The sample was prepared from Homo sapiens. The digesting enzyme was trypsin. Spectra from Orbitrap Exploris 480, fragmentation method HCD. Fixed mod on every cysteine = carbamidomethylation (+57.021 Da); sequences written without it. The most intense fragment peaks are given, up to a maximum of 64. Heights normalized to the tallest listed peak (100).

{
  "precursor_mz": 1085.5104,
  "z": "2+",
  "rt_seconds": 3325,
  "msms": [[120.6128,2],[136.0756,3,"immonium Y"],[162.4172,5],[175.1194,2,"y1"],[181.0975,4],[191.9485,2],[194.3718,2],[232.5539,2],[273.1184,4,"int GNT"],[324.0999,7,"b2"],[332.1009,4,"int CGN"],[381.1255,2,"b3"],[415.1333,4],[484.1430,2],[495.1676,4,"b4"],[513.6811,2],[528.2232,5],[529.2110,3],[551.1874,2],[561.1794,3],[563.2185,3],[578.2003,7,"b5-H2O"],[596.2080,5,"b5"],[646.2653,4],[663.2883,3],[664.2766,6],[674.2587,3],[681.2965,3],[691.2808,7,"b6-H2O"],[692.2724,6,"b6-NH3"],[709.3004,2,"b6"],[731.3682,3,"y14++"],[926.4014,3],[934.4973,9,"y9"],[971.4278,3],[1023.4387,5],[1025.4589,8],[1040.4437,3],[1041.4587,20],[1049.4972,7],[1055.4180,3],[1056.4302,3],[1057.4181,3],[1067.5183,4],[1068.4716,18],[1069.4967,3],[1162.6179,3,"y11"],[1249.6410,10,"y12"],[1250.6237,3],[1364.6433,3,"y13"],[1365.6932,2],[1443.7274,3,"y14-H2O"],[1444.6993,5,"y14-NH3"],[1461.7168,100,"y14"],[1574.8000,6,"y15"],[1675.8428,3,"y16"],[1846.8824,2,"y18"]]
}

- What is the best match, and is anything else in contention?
  YCGNTIPDSIDTSSNTAVVR (very high)

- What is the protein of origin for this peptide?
  Cubilin (CUBN, O60494), residues 2410 to 2429.

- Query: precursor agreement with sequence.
  The m/z should be 1085.5077 in theory, so the error is +2.5 ppm.